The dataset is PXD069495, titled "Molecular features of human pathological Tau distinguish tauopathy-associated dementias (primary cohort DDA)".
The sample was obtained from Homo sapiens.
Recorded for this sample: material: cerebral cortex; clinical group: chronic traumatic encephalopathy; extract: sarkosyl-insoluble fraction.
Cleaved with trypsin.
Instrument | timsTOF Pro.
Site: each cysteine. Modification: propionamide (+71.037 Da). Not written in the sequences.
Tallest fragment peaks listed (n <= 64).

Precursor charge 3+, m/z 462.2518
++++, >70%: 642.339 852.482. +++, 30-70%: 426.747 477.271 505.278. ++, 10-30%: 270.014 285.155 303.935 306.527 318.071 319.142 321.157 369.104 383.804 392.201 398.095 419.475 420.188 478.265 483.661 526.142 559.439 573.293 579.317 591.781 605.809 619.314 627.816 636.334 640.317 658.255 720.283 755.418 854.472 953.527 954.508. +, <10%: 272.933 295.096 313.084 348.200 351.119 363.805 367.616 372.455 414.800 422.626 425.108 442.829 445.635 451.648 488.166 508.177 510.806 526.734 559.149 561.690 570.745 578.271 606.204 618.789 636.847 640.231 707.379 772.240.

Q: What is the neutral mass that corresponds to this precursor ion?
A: Neutral mass: 1383.734 Da; formula: (m/z − 1.00728) × 3.

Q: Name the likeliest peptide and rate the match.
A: LNGFTPLHIACK
Certainty: 0.99

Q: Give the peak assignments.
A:
852.482	y7+
642.339	y5+
426.747	y7++
477.271	y8++
505.278	y4+
636.334	y11++
953.527	y8+
392.201	y3+
627.816	y11-NH3++
755.418	y6+
579.317	y10++
420.188	int NGFT
285.155	b3+
319.142	int NGF
321.157	y2+